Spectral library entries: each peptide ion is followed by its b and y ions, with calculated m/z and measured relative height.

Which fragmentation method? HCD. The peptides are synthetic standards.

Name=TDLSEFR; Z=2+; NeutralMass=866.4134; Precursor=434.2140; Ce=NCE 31
175.119   19.1 y(1)
217.082   58.9 b(2)
322.187   35.4 y(2)
326.177   4.0 y(5)^2
330.166   4.1 b(3)
451.230   20.1 y(3)
538.262   95.4 y(4)
651.346   100.0 y(5)
766.373   39.8 y(6)

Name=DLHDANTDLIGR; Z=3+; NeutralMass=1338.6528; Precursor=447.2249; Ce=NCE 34
173.116   1.8 y(3)^2
175.119   26.4 y(1)
229.118   5.7 b(2)
229.658   1.1 y(4)^2
232.140   69.4 y(2)
241.106   0.7 b(4)^2
333.646   0.7 b(6)^2
345.224   100.0 y(3)
366.177   23.9 b(3)
384.170   2.7 b(7)^2
458.309   74.0 y(4)
481.204   27.8 b(4)
552.241   24.6 b(5)
573.336   28.9 y(5)
666.284   18.5 b(6)
674.383   4.9 y(6)
767.332   4.2 b(7)
882.359   15.8 b(8)

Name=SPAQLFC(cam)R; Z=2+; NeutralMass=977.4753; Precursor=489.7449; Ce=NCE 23
175.119   8.0 y(1)
185.092   34.8 b(2)
256.129   31.5 b(3)
335.150   14.8 y(2)
362.184   2.8 y(5)^2
384.188   34.6 b(4)
397.703   19.7 y(6)^2
446.229   100.0 y(7)^2
482.218   75.2 y(3)
497.272   24.0 b(5)
595.302   83.9 y(4)
644.340   4.6 b(6)
723.361   62.2 y(5)
794.398   65.9 y(6)
804.371   4.2 b(7)
891.451   2.4 y(7)

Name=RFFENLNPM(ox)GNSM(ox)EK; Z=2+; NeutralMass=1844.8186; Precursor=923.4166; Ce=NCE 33
147.113   9.4 y(1)
276.155   11.9 y(2)
423.191   3.0 y(3)
451.245   3.9 b(3)
461.233   3.2 b(7)^2
510.223   4.8 y(4)
580.288   13.1 b(4)
681.287   5.7 y(6)
694.331   10.6 b(5)
807.415   18.4 b(6)
921.458   100.0 b(7)
925.375   11.3 y(8)
1018.510   3.3 b(8)
1165.546   9.5 b(9)

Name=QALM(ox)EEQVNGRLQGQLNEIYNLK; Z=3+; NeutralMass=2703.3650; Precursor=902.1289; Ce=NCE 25
200.103   25.5 b(2)
313.187   23.4 b(3)
460.222   10.1 b(4)
537.303   19.0 y(4)
650.387   14.1 y(5)
718.308   10.8 b(6)
823.455   51.8 y(14)^2
846.366   16.2 b(7)
880.476   87.4 y(15)^2
893.473   50.0 y(7)
930.010   62.9 y(16)^2
994.040   59.2 y(17)^2
1006.557   10.7 y(8)
1058.561   65.0 y(18)^2
1123.082   100.0 y(19)^2
1196.600   53.4 y(20)^2
1253.142   52.9 y(21)^2

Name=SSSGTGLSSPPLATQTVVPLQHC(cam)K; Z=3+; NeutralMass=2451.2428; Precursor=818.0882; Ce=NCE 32
147.113   1.4 y(1)
175.071   7.3 b(2)
262.103   0.5 b(3)
307.143   15.6 y(2)
319.125   2.1 b(4)
391.703   10.2 y(6)^2
420.173   3.0 b(5)
441.237   2.9 y(7)^2
444.202   27.8 y(3)
477.194   1.7 b(6)
490.771   0.5 y(8)^2
541.295   0.5 y(9)^2
572.261   18.5 y(4)
590.278   4.1 b(7)
655.848   1.3 y(11)^2
677.310   2.2 b(8)
685.345   4.5 y(5)
782.398   100.0 y(6)
796.435   6.0 y(14)^2
844.961   82.3 y(15)^2
861.395   0.9 b(10)
881.466   30.0 y(7)
888.477   4.3 y(16)^2
931.993   4.2 y(17)^2
980.535   11.3 y(8)
988.535   1.2 y(18)^2
1017.046   2.3 y(19)^2
1067.570   0.5 y(20)^2
1071.532   1.4 b(12)
1081.582   16.1 y(9)
1142.569   1.4 b(13)
1209.641   4.8 y(10)
1243.616   0.8 b(14)
1310.688   8.7 y(11)
1381.726   5.6 y(12)
1494.810   1.5 y(13)
1591.862   4.4 y(14)
1688.915   1.6 y(15)

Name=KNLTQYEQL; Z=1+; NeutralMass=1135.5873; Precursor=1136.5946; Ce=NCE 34
132.102   4.9 y(1)
243.145   34.8 b(2)
260.160   31.6 y(2)
356.229   59.7 b(3)
389.203   12.5 y(3)
552.266   17.7 y(4)
585.336   89.4 b(5)
680.325   15.5 y(5)
748.399   85.4 b(6)
781.373   12.9 y(6)
877.441   100.0 b(7)
894.457   39.8 y(7)
1005.500   53.0 b(8)

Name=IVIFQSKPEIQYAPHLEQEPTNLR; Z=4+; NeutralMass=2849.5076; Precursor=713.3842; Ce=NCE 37
175.119   11.8 y(1)
213.160   100.0 b(2)
288.203   2.6 y(2)
300.677   1.9 y(5)^2
326.244   8.8 b(3)
402.246   4.2 y(3)
503.294   2.5 y(4)
600.346   57.5 y(5)
618.820   18.3 y(10)^2
665.363   1.9 b(17)^3
667.347   37.3 y(11)^2
679.013   3.7 y(17)^3
702.865   8.0 y(12)^2
721.711   3.4 y(18)^3
729.389   15.8 y(6)
784.397   8.9 y(13)^2
793.408   2.0 y(20)^3
842.431   3.8 y(21)^3
848.426   3.9 y(14)^2
857.448   26.4 y(7)
880.126   1.9 y(22)^3
904.968   8.5 y(15)^2
969.489   8.1 y(16)^2
986.490   49.3 y(8)
1018.016   38.7 y(17)^2
1082.063   4.4 y(18)^2
1099.574   37.9 y(9)
1125.579   5.0 y(19)^2
1126.092   7.0 b(19)^2
1236.633   14.3 y(10)
1333.686   75.7 y(11)
1404.723   17.9 y(12)
1567.786   11.1 y(13)
1695.845   4.0 y(14)
1808.929   1.8 y(15)

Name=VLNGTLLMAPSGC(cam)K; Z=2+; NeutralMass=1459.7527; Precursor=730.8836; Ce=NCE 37
147.113   7.2 y(1)
213.160   14.5 b(2)
307.143   8.3 y(2)
327.203   1.0 b(3)
364.165   13.3 y(3)
384.224   0.9 b(4)
451.197   9.9 y(4)
548.250   100.0 y(5)
619.287   39.5 y(6)
750.327   26.4 y(7)
863.411   22.4 y(8)
976.495   10.9 y(9)
1077.543   2.5 y(10)
1134.565   4.7 y(11)
1248.608   4.2 y(12)

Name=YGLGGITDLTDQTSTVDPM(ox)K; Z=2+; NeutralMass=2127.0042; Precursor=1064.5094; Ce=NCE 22
147.113   4.3 y(1)
221.092   4.0 b(2)
294.148   2.7 y(2)
334.176   3.1 b(3)
391.198   100.0 b(4)
391.201   100.0 y(3)
448.219   9.9 b(5)
506.228   55.7 y(4)
561.303   33.0 b(6)
605.296   8.9 y(5)
662.351   13.6 b(7)
706.344   10.2 y(6)
777.378   21.2 b(8)
793.376   13.4 y(7)
869.414   2.9 y(16)^2
890.462   21.2 b(9)
894.424   13.5 y(8)
897.925   24.2 y(17)^2
954.467   24.0 y(18)^2
982.978   6.3 y(19)^2
991.509   12.5 b(10)
1022.482   13.5 y(9)
1106.536   11.9 b(11)
1137.509   23.3 y(10)
1234.595   7.6 b(12)
1238.557   38.5 y(11)
1335.643   8.5 b(13)
1351.641   20.0 y(12)
1466.668   23.4 y(13)
1567.716   47.3 y(14)
1622.791   10.9 b(16)
1680.800   4.6 y(15)
1737.818   34.2 b(17)
1737.821   34.2 y(16)

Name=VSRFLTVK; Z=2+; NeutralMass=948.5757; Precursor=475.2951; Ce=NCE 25
147.113   73.6 y(1)
246.181   18.4 y(2)
343.209   2.2 b(3)
347.229   7.3 y(3)
352.708   4.8 b(6)^2
402.242   1.7 b(7)^2
460.313   2.0 y(4)
603.361   11.8 b(5)
607.381   2.5 y(5)
704.409   56.7 b(6)
803.477   100.0 b(7)
850.515   8.6 y(7)